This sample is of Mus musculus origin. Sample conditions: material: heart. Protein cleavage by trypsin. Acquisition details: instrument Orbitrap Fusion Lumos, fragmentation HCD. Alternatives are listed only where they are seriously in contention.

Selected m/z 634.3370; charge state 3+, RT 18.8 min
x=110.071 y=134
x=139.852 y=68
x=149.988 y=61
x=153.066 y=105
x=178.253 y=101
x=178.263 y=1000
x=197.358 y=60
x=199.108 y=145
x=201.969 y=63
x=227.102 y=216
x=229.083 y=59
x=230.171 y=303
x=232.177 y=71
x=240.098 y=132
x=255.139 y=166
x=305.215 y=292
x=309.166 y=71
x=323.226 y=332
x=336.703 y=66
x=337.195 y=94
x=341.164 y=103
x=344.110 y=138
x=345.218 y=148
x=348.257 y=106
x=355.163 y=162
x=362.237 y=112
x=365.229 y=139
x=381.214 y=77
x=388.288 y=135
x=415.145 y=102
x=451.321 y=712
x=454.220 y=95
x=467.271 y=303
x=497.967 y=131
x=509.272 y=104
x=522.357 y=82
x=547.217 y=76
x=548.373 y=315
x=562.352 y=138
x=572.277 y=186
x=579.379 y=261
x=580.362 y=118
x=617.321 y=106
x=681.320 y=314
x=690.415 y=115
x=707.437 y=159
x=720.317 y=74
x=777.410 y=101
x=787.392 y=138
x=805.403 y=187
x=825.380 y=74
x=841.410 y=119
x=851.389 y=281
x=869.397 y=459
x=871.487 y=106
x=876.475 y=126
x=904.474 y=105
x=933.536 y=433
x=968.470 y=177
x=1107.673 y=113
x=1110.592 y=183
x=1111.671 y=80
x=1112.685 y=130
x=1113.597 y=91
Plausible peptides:
1) [+304.2071]-GM[+15.9949]GDSTVPEQQK[+304.2071] (confidence 99%)
Modified residues: a TMTpro tag on the N-terminus, oxidation on M2 and a TMTpro tag on K12
Precursor error: +1.8 ppm
Cleavages seen: 8 of 11
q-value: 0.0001
From protein: Carnitine O-acetyltransferase (Crat, P47934)
Residues: 481-492
Organism: Mus musculus
Neutral mass: 1899.989 Da
Fragment assignments: 451.32: y1; 869.40: b6; 933.54: y5; 681.32: b4; 467.27: y5^2; 305.22: tag ion; 851.39: b6-18; 579.38: y2; 805.40: b6-64; 968.47: b7; 355.16: internal PEQ; 707.44: y3; 562.35: y2-17; 841.41: a6; 690.42: y3-17; 362.24: b1; 617.32: b4-64; 904.47: b7-64; 509.27: b2